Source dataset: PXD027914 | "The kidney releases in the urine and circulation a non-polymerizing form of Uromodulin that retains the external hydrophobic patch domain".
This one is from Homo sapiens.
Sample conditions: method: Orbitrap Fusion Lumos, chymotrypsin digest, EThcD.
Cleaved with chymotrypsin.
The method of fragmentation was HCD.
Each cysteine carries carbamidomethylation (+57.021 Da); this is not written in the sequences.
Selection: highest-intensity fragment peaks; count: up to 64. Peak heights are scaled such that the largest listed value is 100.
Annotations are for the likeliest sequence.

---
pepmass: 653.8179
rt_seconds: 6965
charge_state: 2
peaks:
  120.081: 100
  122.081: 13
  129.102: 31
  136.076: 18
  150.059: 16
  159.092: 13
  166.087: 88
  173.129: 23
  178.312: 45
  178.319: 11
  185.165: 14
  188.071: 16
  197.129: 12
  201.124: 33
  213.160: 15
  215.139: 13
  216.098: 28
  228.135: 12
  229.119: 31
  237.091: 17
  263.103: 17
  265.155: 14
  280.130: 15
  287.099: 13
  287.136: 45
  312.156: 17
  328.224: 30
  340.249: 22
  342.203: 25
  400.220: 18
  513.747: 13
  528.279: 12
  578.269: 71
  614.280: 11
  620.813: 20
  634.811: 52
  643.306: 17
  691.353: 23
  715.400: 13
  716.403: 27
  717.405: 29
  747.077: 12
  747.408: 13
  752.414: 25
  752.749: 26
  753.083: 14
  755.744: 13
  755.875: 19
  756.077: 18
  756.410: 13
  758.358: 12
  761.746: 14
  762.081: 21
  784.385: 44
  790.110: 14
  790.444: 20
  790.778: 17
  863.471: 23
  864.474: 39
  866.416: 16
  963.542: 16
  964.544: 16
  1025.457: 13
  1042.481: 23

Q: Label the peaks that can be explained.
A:
y1 +F 166.087
y2 +V 265.155
b2 +TN 216.098
b3 +A 287.136
b4 +L 400.220
b5 +Q 528.279
b6 +D 643.306
b10 1042.481
b10-NH3 1025.457
int DGN 287.099
immonium F 120.081

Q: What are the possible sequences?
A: TNALQDLDGNVF
ID confidence: very strong

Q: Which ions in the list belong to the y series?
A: y1 and y2.